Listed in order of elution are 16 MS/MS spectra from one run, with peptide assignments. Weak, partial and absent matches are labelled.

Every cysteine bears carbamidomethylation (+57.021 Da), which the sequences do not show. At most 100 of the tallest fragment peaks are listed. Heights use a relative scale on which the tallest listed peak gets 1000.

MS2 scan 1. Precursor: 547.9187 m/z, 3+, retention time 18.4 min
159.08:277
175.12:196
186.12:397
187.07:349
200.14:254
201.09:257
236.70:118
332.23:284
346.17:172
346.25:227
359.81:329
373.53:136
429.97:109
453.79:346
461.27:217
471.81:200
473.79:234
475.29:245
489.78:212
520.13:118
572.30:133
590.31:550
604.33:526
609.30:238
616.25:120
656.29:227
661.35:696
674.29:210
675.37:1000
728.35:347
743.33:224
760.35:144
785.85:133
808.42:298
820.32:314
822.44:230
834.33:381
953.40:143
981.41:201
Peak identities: no assignments
Candidates, best first: no peptide assigned

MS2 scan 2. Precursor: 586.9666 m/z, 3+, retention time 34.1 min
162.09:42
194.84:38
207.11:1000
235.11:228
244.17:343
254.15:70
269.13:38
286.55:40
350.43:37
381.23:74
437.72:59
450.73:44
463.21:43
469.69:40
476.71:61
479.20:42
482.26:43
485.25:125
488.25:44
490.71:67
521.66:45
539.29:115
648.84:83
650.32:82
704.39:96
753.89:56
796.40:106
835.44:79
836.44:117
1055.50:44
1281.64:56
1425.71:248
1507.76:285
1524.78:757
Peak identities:
y2 +PK	244.17
y3 +H	381.23
y5 +GT	539.29
y7 +EQ	796.40
y9 +MQ	1055.50
y11^2+ +K(me)V	648.84
y12 +E	1425.71
y13 +V	1524.78
y14^2+ +F	836.44
b2 +SF	235.11
b4 +VE	463.21
b6 +K(me)V	704.39
b7 +M	835.44
b8^2+ +Q	482.26
y6-NH3	650.32
y13-NH3	1507.76
y13-H2O^2+	753.89
a2	207.11
Candidates, best first:
1. SFVEK(me)VMQEQGTHPK: strong
Bonds covered: 10 of 14 | Residues the ladder does not order: K5-V6, E9-Q10, G11-T12, P14-K15

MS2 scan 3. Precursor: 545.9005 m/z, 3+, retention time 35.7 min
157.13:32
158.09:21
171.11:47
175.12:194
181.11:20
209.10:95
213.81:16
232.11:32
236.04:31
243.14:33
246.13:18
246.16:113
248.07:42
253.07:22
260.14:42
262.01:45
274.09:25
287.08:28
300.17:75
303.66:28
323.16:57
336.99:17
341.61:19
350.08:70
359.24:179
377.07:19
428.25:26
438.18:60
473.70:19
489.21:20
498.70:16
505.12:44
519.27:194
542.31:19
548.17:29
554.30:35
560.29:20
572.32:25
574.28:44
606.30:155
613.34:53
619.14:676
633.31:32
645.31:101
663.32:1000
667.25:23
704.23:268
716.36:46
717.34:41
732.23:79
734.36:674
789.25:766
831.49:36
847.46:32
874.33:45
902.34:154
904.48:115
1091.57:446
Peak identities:
y1 +R	175.12
y2 +A	246.16
y3 +L	359.24
y4 +C	519.27
y4^2+	260.14
y5 +S	606.30
y5^2+	303.66
y6 +G	663.32
y7 +A	734.36
y8 +L	847.46
y9 +G	904.48
b2 +AH	209.10
b5 +NQD(fe)	619.14
b6 +L	732.23
b7 +G	789.25
b8 +L	902.34
y1-NH3	158.09
y6-H2O	645.31
y6-H2O^2+	323.16
y7-H2O	716.36
y7-NH3	717.34
a2	181.11
a6	704.23
a8	874.33
internal-LG	171.11
internal-SC	248.07
Candidates, best first:
1. AHNQDLGLAGSCLAR and an iron(III) ion in place of three protons (+52.911 Da), position not fixed by the fragments: strong

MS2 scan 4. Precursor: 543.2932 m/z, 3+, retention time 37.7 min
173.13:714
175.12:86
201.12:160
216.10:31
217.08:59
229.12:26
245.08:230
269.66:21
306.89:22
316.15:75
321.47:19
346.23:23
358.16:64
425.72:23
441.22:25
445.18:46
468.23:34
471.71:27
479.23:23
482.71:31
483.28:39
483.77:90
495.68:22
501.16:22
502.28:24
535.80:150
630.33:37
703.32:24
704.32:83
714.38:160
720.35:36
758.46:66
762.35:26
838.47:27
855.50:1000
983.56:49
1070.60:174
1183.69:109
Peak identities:
y1 +R	175.12
y6	758.46
y7 +P	855.50
y8 +Q	983.56
y9 +S	1070.60
y9^2+	535.80
y10 +I	1183.69
y12^2+ +DE	714.38
b2 +SL	201.12
b3 +D	316.15
b4 +E	445.18
y7-NH3	838.47
y8-H2O^2+	483.28
y8-NH3^2+	483.77
a2	173.13
internal-SQ	216.10
internal-DE-CO	217.08
internal-LD	229.12
internal-DE	245.08
internal-LDE	358.16
Candidates, best first:
1. SLDEISQPAQELK(me)R: moderate
2. SLDEISQPAQE(me)LKR: very weak
Too few site-determining ions to place the modification firmly.

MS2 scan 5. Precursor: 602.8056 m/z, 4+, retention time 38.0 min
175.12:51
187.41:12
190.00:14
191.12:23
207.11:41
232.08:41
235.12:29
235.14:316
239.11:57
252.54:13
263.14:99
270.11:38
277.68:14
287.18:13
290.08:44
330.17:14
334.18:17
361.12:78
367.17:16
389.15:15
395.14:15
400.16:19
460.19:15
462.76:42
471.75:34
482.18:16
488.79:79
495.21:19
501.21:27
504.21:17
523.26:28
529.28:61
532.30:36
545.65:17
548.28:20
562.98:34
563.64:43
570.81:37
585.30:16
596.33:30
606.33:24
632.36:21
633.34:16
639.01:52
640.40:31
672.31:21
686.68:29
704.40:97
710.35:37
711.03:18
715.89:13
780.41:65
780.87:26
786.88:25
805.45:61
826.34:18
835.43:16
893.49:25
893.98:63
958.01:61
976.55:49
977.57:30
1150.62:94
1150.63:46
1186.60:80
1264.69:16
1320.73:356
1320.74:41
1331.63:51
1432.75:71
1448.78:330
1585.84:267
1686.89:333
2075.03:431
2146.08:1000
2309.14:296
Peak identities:
y1 +R	175.12
y4 +SFN	523.26
y8	976.55
y8^2+	488.79
y9^2+ +S	532.30
y10 +S	1150.63
y11^2+ +L	632.36
y12 +G	1320.73
y13 +Q	1448.78
y14 +H	1585.84
y14^3+	529.28
y15 +T	1686.89
y15^3+	562.98
y16^2+ +V	893.49
y17^2+ +E	958.01
y17^3+	639.01
y18 +C	2075.03
y19 +A	2146.08
y20 +Y	2309.14
b2 +VY	263.14
b3 +A	334.18
y13-H2O^2+	715.89
y15-NH3^2+	835.43
a2	235.14
internal-AC	232.08
internal-TH	239.11
internal-CE	290.08
internal-ACE	361.12
internal-THQ	367.17
internal-CEV	389.15
internal-YAC	395.14
internal-ACEV	460.19
Candidates, best first:
1. VYACEVTHQGLSSPVTK(me2)SFNR: strong
Bonds covered: 15 of 20 | Residues the ladder does not order: P14-K17, S18-N20

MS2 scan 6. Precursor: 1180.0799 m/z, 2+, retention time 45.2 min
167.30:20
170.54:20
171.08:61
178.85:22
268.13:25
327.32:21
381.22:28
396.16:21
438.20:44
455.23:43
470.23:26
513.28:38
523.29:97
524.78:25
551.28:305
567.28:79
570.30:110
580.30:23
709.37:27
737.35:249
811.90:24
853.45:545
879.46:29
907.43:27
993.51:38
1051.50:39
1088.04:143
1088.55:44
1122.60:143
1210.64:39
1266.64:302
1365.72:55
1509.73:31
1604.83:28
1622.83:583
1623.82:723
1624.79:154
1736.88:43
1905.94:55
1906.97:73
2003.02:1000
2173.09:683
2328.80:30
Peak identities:
y5	513.28
y6 +G	570.30
y9 +P(ox)GI	853.45
y12 +P(ox)GV	1122.60
y14 +GS	1266.64
y15 +V	1365.72
y18 +P(ox)GS	1622.83
y18^2+	811.90
y21 +P(ox)GL	1905.94
y22 +P	2003.02
y24 +P(ox)G	2173.09
b8	737.35
b10 +P(ox)G	907.43
y18-H2O	1604.83
y22-NH3^2+	993.51
internal-P(ox)G	171.08
internal-P(ox)GP	268.13
internal-PP(ox)GL	381.22
internal-P(ox)GPP(ox)G	438.20
internal-P(ox)GPP(ox)GL	551.28
Candidates, best first:
1. GEP(ox)GPP(ox)GLP(ox)GSVGSP(ox)GVP(ox)GIGPP(ox)GAR: very weak

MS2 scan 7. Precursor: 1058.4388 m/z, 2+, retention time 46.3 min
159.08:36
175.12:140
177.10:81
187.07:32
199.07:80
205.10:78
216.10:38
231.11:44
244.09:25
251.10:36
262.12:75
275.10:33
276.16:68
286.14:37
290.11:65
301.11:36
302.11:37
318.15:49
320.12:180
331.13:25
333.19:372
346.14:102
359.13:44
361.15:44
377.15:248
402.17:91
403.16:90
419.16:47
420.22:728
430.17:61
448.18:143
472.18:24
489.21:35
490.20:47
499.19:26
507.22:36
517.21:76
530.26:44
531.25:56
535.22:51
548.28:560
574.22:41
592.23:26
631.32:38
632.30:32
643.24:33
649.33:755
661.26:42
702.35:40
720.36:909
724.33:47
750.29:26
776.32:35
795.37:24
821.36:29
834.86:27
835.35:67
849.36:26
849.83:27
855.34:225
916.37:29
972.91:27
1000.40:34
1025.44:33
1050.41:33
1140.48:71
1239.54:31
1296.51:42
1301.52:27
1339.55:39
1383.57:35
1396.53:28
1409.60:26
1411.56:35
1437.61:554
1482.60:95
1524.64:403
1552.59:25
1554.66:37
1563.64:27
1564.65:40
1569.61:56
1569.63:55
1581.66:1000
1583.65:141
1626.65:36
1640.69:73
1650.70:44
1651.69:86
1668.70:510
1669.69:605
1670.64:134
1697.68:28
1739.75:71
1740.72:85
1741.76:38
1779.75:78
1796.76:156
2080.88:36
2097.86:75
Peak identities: no assignments
Candidates, best first: no confident match

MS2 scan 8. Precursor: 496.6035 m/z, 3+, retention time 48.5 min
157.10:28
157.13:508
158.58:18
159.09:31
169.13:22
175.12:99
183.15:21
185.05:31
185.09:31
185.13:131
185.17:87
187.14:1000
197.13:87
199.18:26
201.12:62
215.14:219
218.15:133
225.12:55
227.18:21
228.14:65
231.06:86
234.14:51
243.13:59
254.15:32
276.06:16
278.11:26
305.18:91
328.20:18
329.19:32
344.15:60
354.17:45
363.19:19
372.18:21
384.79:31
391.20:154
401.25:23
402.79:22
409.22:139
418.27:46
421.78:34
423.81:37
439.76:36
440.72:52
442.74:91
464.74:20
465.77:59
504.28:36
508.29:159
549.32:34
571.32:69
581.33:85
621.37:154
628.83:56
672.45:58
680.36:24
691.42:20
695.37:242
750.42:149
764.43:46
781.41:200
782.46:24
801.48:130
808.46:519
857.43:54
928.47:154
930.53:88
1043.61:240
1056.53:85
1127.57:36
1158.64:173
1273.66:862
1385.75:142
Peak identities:
y2 +AK	218.15
y6	672.45
y7 +E	801.48
y7^2+	401.25
y8 +E	930.53
y8^2+	465.77
y9 +L	1043.61
y10 +D	1158.64
y11 +D	1273.66
b2 +TI	215.14
y2-NH3	201.12
y3-H2O	328.20
y3-NH3	329.19
y10-NH3^2+	571.32
y11-NH3^2+	628.83
b2-H2O	197.13
a2	187.14
internal-LA-CO	157.13
internal-LA	185.13
internal-LE-H2O	225.12
internal-DD	231.06
internal-LE	243.13
internal-IDD	344.15
internal-LEE-H2O	354.17
internal-LEE	372.18
Candidates, best first:
1. TIDDLEEK(me)LAQAK: strong
Bonds covered: 7 of 12 | Residues the ladder does not order: T1-I2, K8-Q11, A12-K13

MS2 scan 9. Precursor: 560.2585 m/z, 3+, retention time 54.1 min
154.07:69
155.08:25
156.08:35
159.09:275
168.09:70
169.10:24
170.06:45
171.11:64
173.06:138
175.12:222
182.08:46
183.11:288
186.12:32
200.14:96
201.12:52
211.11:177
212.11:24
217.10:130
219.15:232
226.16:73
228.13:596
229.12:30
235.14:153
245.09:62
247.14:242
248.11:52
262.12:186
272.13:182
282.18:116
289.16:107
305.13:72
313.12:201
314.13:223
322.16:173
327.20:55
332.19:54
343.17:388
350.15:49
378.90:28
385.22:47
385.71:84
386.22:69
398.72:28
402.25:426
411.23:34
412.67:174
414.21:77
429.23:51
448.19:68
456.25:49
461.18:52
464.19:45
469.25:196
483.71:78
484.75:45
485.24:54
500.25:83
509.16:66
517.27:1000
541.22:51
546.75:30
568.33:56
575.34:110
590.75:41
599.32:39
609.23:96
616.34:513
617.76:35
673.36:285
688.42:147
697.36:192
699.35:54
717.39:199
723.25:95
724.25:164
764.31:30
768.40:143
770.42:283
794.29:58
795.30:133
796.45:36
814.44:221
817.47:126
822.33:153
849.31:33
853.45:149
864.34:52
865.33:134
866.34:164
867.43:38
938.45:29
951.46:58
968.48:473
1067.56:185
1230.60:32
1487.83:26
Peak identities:
y1 +R	175.12
y2 +N	289.16
y3 +L	402.25
y4 +D	517.27
y5 +V	616.34
y6 +T	717.39
y7 +P	814.44
b2 +LN	228.13
b3 +V	327.20
b4 +E(fe)	509.16
b6 +VD	723.25
b7 +A	794.29
b8 +A	865.33
y2-NH3	272.13
y3-NH3	385.22
y4-NH3	500.25
y5-NH3	599.32
y7-H2O^2+	398.72
b2-NH3	211.11
a2	200.14
internal-TVDL	429.23
Candidates, best first:
1. LNVEVDAAPTVDLNR + an iron(III) ion in place of three protons (+52.911 Da) (site open): strong

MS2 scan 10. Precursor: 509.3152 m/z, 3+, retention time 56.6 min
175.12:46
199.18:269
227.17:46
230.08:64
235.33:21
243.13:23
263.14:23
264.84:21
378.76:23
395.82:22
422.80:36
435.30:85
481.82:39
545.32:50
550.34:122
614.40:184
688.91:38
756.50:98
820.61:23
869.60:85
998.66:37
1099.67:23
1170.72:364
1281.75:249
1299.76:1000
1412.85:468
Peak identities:
y1 +R	175.12
y6	756.50
y6^2+	378.76
y7 +L	869.60
y7^2+	435.30
y9 +TE	1099.67
y9^2+	550.34
y10 +A	1170.72
y11 +E	1299.76
y12 +L	1412.85
b2 +LL	227.17
y11-H2O	1281.75
a2	199.18
internal-LE	243.13
Candidates, best first:
1. LLEATELK(ac)GIKLR: weak
2. LLEATELKGIK(ac)LR: very weak
Too few site-determining ions to place the modification firmly.

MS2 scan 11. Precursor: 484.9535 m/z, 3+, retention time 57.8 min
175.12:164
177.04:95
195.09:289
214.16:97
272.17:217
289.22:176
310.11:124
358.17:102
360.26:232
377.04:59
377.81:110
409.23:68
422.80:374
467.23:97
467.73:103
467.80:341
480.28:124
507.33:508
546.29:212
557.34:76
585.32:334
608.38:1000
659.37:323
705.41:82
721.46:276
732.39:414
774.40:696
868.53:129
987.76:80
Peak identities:
y2 +K(me)K	289.22
y3 +A	360.26
y4 +F	507.33
y5 +T	608.38
y6 +L	721.46
y7 +F	868.53
y10^3+ +EDL	409.23
b5	585.32
b6 +F	732.39
internal-AK(me)	214.16
Candidates, best first:
1. KVEDLFLTFAK(me)K: moderate
2. KVEDLFLTFAKK(me): very weak
Too few site-determining ions to place the modification firmly.

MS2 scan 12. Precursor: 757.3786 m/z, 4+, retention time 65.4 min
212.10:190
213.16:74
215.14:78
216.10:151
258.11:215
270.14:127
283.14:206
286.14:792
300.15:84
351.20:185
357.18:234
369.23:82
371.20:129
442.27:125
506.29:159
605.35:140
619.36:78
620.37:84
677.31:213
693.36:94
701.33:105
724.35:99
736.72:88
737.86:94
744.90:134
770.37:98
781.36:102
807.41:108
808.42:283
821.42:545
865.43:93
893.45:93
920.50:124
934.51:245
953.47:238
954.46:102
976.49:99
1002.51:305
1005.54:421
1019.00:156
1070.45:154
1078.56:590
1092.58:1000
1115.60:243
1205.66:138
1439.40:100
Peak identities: no assignments
Candidates, best first: no peptide assigned

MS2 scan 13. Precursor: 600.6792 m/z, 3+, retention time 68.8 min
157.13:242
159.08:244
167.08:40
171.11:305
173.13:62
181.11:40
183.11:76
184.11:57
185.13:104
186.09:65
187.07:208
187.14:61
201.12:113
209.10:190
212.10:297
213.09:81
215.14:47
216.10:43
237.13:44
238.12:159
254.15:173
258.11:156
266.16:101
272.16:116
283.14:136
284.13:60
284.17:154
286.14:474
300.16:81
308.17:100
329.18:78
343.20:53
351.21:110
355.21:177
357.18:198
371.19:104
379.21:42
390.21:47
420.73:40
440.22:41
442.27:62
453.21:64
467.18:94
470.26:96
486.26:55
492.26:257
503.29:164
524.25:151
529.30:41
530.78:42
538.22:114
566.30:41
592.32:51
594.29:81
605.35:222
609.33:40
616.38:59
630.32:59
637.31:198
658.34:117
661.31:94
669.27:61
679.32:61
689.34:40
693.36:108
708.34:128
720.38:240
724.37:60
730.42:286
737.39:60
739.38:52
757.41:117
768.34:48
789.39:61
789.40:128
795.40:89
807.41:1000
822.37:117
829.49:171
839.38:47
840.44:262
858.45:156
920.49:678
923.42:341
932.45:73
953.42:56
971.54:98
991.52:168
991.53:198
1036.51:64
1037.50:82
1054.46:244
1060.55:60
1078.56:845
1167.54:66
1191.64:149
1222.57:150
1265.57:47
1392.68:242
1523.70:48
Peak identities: no assignments
Candidates, best first: not identified

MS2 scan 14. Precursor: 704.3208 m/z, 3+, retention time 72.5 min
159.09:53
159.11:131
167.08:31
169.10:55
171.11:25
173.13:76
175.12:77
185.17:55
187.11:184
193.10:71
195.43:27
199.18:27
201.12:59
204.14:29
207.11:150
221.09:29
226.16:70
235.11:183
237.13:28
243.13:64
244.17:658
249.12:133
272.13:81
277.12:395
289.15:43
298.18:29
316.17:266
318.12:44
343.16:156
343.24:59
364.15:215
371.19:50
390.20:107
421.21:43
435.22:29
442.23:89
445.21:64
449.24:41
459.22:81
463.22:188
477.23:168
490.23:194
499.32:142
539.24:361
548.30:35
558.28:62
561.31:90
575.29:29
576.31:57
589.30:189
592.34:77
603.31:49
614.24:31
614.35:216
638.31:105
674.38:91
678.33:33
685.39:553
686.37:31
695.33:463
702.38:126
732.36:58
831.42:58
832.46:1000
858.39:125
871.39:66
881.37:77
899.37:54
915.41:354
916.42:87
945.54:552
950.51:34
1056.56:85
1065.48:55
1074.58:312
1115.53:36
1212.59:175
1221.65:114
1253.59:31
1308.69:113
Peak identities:
y1 +R	175.12
y4 +GFC	539.24
y5 +V	638.31
y6 +G	695.33
y7 +Y	858.39
y8 +G	915.41
y10 +SL	1115.53
y11 +P	1212.59
b2 +SL	201.12
b4 +GY	421.21
b9	899.37
y2-NH3	318.12
b9-H2O	881.37
a2	173.13
Candidates, best first:
1. SLGYGGCGFPSLGYGVGFCR: very strong
Bonds covered: 10 of 19 | Residues the ladder does not order: S1-L2, G3-Y4, G5-F9, S11-L12, G17-C19

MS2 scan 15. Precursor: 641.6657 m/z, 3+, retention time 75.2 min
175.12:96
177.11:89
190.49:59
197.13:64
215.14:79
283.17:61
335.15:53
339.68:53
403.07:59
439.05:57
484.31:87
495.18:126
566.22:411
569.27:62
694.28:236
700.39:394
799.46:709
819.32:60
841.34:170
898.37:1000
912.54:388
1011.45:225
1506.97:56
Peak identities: no assignments
Candidates, best first: not identified

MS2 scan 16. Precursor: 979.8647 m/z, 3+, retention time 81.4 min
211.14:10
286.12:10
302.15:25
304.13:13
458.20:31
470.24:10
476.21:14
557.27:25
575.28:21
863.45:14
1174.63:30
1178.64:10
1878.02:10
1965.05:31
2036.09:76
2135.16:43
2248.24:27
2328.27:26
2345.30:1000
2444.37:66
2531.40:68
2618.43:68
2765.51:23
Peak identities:
y21	2135.16
y22 +L	2248.24
y23 +P	2345.30
y24 +V	2444.37
y25 +S	2531.40
y26 +S	2618.43
y27 +F	2765.51
y23-NH3	2328.27
b3-H2O	302.15
b5-H2O	476.21
b6-H2O	575.28
internal-PL	211.14
Candidates, best first:
1. ATFSSVPLAASISAVSLE(me)VAQPGPSNR(me)PR: very weak

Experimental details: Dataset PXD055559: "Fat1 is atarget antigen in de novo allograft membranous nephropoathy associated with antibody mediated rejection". The biological source of the sample is Homo sapiens. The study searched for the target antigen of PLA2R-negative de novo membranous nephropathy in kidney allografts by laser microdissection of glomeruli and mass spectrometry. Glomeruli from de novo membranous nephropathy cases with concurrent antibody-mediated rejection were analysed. The sample: material: kidney allograft glomeruli (laser-microdissected, FFPE). The protein sample was treated with trypsin for digestion. Spectra were acquired on Q Exactive.